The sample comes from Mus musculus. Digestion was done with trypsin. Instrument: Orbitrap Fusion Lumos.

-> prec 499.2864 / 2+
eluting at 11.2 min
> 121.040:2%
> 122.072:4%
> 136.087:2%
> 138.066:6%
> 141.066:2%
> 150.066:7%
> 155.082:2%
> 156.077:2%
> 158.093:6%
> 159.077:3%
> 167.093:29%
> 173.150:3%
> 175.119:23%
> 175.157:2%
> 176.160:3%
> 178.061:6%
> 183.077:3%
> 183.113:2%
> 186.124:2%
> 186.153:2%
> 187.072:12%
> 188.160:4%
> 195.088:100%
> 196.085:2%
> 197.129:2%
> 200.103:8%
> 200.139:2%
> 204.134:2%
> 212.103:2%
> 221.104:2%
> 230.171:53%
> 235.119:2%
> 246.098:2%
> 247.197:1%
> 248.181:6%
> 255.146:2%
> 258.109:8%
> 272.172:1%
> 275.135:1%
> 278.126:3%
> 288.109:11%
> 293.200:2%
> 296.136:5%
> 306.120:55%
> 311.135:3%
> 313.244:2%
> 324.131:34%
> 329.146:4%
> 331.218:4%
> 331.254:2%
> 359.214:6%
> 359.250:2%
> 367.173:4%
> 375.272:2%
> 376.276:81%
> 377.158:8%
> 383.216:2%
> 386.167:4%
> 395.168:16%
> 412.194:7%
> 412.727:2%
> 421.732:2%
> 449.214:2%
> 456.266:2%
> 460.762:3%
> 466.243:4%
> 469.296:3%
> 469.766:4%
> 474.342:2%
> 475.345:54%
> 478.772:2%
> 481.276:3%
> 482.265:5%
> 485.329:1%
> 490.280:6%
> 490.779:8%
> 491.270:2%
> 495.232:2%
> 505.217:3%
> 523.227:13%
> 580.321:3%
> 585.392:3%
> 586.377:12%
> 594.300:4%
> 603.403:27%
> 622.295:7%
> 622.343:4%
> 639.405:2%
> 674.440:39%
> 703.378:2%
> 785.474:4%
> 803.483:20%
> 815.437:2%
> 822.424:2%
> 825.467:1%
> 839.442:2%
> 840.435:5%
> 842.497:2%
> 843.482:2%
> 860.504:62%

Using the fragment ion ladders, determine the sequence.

The precursor at m/z 499.2864 with charge 2+ has a neutral mass of 996.558 Da.

In the y series, reading runs from the C-terminus and begins at water plus a proton (19.018):
y1 376.276: +357.258 = K(+229.16)
y2 475.345: +99.069 = V
y3 603.403: +128.058 = Q
y4 674.440: +71.037 = A
y5 803.483: +129.043 = E
y6 860.504: +57.021 = G
Gap from the last y ion to MH+: 137.06 = H

Stepping through the b ions from the N-terminus, beginning from a proton (1.007):
b2 195.088: +194.081 = a gap that may be G + H (this step gives no order)
b3 324.131: +129.043 = E
b4 395.168: +71.037 = A
b5 523.227: +128.059 = Q
b6 622.295: +99.068 = V
(MH+ - H2O) less the final b ion: 357.26 = K(+229.16)

Sequence matched: HGEAQVK(tmt) (theoretical mass 996.556 Da).

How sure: 0.99
Interpreted peaks: [(159.077, "internal GE-CO"), (167.093, "a2"), (187.072, "internal GE"), (195.088, "b2"), (200.103, "internal AQ"), (230.171, "tag ion"), (258.109, "internal GEA"), (296.136, "a3"), (306.120, "b3-H2O"), (311.135, "internal EAQ-H2O"), (324.131, "b3"), (329.146, "internal EAQ"), (359.250, "y1-NH3"), (367.173, "a4"), (376.276, "y1"), (377.158, "b4-H2O"), (386.167, "internal GEAQ"), (395.168, "b4"), (475.345, "y2"), (490.280, "precursor-H2O++"), (495.232, "a5"), (505.217, "b5-H2O"), (523.227, "b5"), (585.392, "y3-H2O"), (586.377, "y3-NH3"), (594.300, "a6"), (603.403, "y3"), (622.295, "b6"), (674.440, "y4"), (785.474, "y5-H2O"), (803.483, "y5"), (842.497, "y6-H2O"), (843.482, "y6-NH3"), (860.504, "y6")]